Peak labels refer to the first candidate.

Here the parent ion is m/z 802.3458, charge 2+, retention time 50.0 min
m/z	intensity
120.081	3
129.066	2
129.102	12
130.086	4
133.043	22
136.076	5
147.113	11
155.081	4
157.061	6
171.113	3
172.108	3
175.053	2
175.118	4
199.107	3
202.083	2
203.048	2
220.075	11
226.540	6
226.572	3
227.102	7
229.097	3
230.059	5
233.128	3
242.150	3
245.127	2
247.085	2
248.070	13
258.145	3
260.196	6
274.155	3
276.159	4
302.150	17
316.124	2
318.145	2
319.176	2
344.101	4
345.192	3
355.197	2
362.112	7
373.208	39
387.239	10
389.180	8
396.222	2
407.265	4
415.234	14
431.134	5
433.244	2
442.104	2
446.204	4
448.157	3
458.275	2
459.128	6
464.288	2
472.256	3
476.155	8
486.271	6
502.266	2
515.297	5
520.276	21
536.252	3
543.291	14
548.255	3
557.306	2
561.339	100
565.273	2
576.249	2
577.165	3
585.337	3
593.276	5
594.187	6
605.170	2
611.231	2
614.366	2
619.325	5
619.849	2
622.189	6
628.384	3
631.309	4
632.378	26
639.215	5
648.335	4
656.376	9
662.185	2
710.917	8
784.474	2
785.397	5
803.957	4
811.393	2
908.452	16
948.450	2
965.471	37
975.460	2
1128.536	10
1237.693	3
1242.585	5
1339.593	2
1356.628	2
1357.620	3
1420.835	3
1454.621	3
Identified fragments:
- F immonium, 120.081
- y1-H2O, 129.102
- y1-NH3, 130.086
- a1, 133.043
- Y immonium, 136.076
- y1, 147.113
- a2, 220.075
- b2-H2O, 230.059
- b2, 248.070
- y2-H2O, 258.145
- int(SNN), 316.124
- int(YGP), 318.145
- b3-H2O, 344.101
- y3-H2O, 355.197
- b3, 362.112
- y3, 373.208
- int(PYQ), 389.180
- int(GPYQ), 446.204
- b4-NH3, 459.128
- b4, 476.155
- y4-H2O, 502.266
- y4, 520.276
- int(PYQF), 536.252
- b5-NH3, 622.189
- y5-NH3, 631.309
- b5, 639.215
- y5, 648.335
- y6, 811.393
- y7, 908.452
- y8-NH3, 948.450
- y8, 965.471
- y9, 1128.536
- y10, 1242.585
- y11-NH3, 1339.593
- y11, 1356.628
Possible peptides:
1) C[+57.0215]SNNYGPYQFPEK, 99%
Modified residues: carbamidomethylation on C1
Chemical formula: C71H98N18O23S
Monoisotopic mass: 1602.6773 Da
Error: -0.2 ppm
Explained intensity: 44%
Bonds covered: 10 of 12
Observed mass: 1602.677 Da
Stretches of unproven order: C1-S2, P11-E12

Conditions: This sample is of Fervidobacterium pennivorans DSM 9078 origin. Proteolysis: trypsin. Spectra were acquired on Orbitrap Exploris 480.